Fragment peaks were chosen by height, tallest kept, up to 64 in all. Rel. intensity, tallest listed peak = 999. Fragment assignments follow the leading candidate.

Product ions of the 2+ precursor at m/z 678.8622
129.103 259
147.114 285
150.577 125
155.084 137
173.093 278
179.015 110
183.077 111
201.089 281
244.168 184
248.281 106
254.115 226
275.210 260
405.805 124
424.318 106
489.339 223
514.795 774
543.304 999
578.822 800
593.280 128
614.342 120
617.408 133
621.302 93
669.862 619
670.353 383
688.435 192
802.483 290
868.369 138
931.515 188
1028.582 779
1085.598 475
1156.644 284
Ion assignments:
129.103	y1-H2O
147.114	y1
155.084	internal-GP
173.093	a2
183.077	b2-H2O
201.089	b2
254.115	b3-H2O
275.210	y2
489.339	y4
514.795	y9^2
543.304	y10^2
578.822	y11^2
614.342	y12^2
617.408	y5
669.862	precursor-H2O^2
670.353	precursor-NH3^2
688.435	y6
802.483	y7
868.369	b9
931.515	y8
1028.582	y9
1085.598	y10
1156.644	y11
What it could be:
* EAAGPENAQTLKK: very strong
Molecular formula: C57H97N17O21 | Theoretical neutral mass: 1355.7045 Da | Intensity explained: 89% | Bond coverage: 11 of 12 | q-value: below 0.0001 | Taxon: Acididesulfobacillus acetoxydans | Observed mass: 1355.710 Da | Residues whose order the peaks leave open: T10-L11

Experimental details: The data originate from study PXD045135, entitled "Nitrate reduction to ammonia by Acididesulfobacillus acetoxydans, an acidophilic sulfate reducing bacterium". Organism: Acididesulfobacillus acetoxydans. Sample conditions: strain: DSM 29876; material: cells; medium: anoxic basal medium with glycerol and yeast extract; time: mid-exponential phase; treatment: sulfate as electron acceptor (20 mM sulfate). Digestion protease: trypsin. Acquisition: HCD on Orbitrap Exploris 480.